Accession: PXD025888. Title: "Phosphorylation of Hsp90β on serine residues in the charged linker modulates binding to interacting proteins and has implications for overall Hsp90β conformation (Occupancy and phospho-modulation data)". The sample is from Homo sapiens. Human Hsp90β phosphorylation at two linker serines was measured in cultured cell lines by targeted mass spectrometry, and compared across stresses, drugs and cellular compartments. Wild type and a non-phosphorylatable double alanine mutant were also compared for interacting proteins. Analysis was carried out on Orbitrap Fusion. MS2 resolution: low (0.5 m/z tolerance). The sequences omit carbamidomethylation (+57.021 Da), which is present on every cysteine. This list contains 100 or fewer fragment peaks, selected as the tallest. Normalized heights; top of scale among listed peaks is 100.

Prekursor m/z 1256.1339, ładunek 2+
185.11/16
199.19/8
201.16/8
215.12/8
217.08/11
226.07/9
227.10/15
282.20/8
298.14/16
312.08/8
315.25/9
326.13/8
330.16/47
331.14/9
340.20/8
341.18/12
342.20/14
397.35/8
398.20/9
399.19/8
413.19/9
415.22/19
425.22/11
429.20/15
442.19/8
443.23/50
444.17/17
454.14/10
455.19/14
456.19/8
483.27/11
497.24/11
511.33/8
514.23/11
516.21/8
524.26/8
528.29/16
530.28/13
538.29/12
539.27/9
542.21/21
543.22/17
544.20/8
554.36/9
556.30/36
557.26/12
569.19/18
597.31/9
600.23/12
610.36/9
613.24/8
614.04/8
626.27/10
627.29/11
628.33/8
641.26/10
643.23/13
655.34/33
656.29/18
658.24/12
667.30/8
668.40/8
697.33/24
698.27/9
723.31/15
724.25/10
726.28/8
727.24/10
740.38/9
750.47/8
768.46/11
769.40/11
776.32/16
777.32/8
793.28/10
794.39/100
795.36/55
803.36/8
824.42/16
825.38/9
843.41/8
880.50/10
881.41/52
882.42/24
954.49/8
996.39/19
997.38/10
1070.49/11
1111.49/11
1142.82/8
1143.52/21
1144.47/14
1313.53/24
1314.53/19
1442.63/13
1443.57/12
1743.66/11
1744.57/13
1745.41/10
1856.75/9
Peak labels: 226.07 [y2+ +AK[Label:13C(6)15N(2)]]; 341.18 [y3+ +D]; 456.19 [y4+ +D]; 543.22 [y5+ +S]; 600.23 [y6+ +G]; 697.33 [y7+ +P]; 794.39 [y8+ +P]; 881.41 [y9+ +S]; 996.39 [y10+ +D]; 1143.52 [y11+ +F]; 1313.53 [y13+ +GL]; 1442.63 [y14+ +E]; 1743.66 [y17+ +SDV]; 1856.75 [y18+ +L]; 217.08 [b2+ +TD]; 330.16 [b3+ +L]; 443.23 [b4+ +L]; 556.30 [b5+ +I]; 655.34 [b6+ +V]; 768.46 [b7+ +L]; 776.32 [y8-H2O+]; 312.08 [b3-H2O+]; 425.22 [b4-H2O+]; 538.29 [b5-H2O+]; 750.47 [b7-H2O+]; 415.22 [a4+]; 528.29 [a5+]; 740.38 [a7+]; 444.17 [b4+ 13C]; 544.20 [y5+ 13C]; 557.26 [b5+ 13C]; 656.29 [b6+ 13C]; 698.27 [y7+ 13C]; 795.36 [y8+ 13C]; 882.42 [y9+ 13C]; 997.38 [y10+ 13C]; 1144.47 [y11+ 13C]; 1314.53 [y13+ 13C]; 1443.57 [y14+ 13C]; 1744.57 [y17+ 13C]
Ranked matches:
1. TDLLIVLSDVEGLFDSPPGSDDAK[Label:13C(6)15N(2)] (confidence 99%)
Mods: a heavy SILAC label on K24
Organism: Homo sapiens
Residues whose order the peaks leave open: T1-D2, S8-V10, G12-L13, A23-K24